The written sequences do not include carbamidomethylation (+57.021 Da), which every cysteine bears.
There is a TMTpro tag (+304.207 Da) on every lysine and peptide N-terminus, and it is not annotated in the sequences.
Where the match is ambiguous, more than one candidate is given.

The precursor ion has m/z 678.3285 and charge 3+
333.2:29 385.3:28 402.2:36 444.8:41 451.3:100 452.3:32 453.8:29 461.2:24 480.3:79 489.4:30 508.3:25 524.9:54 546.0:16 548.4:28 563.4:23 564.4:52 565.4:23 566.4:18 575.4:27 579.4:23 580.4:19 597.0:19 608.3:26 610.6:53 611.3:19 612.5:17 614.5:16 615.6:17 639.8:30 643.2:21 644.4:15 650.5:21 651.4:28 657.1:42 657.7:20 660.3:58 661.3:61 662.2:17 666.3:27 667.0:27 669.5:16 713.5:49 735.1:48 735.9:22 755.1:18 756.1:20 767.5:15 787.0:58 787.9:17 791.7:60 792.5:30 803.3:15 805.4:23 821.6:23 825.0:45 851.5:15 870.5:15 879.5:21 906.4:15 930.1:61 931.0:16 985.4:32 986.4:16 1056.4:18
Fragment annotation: y3 +GTR = 333.2 | y4 +Q = 461.2 | y5 +F = 608.3 | y7 +DF = 870.5 | y8 +D = 985.4 | y9 +A = 1056.4 | y10(2+) +A = 564.4 | b1 +P = 402.2 | b5 = 805.4 | b6 +T = 906.4 | b8(2+) +AA = 524.9 | b10(2+) +DD = 639.8 | b11(2+) +F = 713.5 | b12(2+) +F = 787.0 | b14(2+) +QG = 879.5 | b15(2+) +T = 930.1 | b2 or b7(2+) = 489.4 | y8 13C = 986.4
Candidates:
* PSQGMTAADDFFQGTR | confident
Modifications: only the fixed ones
Monoisotopic mass: 2031.9645 Da
Precursor mass error: -0.4 ppm
Share of listed intensity explained: 30%
Cleavages seen: 12 of 15
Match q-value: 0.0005
Observed mass: 2031.964 Da
Order not fixed by the main ion series: S2-M5

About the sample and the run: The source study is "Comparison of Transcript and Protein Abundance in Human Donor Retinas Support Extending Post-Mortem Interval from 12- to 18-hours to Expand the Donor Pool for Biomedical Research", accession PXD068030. Organism(s): Homo sapiens. Recorded for this sample: material: retina (macular punch inferior to fovea); mixed in multiplex: post-mortem interval 12 h and 18 h, 7 donors; fraction: high pH fraction 22% acetonitrile. Digestion: trypsin. The mass spectrometer used was Orbitrap Eclipse, with CID as the fragmentation method. Expect fragment mass errors of up to 0.5 m/z.